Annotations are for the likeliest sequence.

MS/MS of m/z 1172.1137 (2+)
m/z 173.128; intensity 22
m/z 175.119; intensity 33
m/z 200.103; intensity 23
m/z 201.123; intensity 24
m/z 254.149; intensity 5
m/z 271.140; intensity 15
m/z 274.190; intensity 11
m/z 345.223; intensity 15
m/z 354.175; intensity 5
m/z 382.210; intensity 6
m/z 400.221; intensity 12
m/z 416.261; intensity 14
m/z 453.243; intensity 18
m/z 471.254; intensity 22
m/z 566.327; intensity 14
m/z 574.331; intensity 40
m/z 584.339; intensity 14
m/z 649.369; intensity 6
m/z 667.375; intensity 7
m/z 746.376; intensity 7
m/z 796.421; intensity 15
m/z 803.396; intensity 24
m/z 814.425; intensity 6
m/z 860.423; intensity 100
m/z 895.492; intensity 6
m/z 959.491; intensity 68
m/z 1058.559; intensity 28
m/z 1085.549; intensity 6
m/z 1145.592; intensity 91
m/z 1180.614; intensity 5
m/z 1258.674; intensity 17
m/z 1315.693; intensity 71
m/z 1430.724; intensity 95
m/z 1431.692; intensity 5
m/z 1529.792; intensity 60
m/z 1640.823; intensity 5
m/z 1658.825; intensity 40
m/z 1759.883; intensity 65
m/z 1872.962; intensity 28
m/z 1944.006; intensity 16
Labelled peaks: y(1) +R at 175.119, y(2) +V at 274.190, y(3) +A at 345.223, y(4) +A at 416.261, y(6) +SA at 574.331, y(8) +GD at 746.376, y(9) +G at 803.396, y(10) +G at 860.423, y(11) +V at 959.491, y(12) +V at 1058.559, y(13) +S at 1145.592, y(14) +L at 1258.674, y(15) +G at 1315.693, y(16) +D at 1430.724, y(17) +V at 1529.792, y(18) +E at 1658.825, y(19) +T at 1759.883, y(20) +L at 1872.962, y(21) +A at 1944.006, b(2) +TV at 201.123, b(4) +AQ at 400.221, b(5) +A at 471.254, b(6) +L at 584.339, b(8) +TE at 814.425, b(11) +VDG at 1085.549, y(18)-H2O at 1640.823, b(3)-H2O at 254.149, b(4)-H2O at 382.210, b(5)-H2O at 453.243, b(6)-H2O at 566.327, b(7)-H2O at 667.375, b(8)-H2O at 796.421, b(9)-H2O at 895.492, b(12)-H2O at 1180.614, a(2) at 173.128, int. AQ at 200.103, int. AQA at 271.140
Assignment: TVAQALTEVDGLSVVGGGDSAAAVR [secure]
Modifications: none | Chemical formula: C98H167N29O37 | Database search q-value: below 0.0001 | Neutral mass: 2342.213 Da | Residues the ladder does not order: T1-V2, A3-Q4, G18-D19, S20-A21

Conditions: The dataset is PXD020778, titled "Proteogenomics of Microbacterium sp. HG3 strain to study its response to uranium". The sample is from Microbacterium sp. Sample details: strain: HG3. The protease here was trypsin. Acquisition instrument: Q Exactive HF.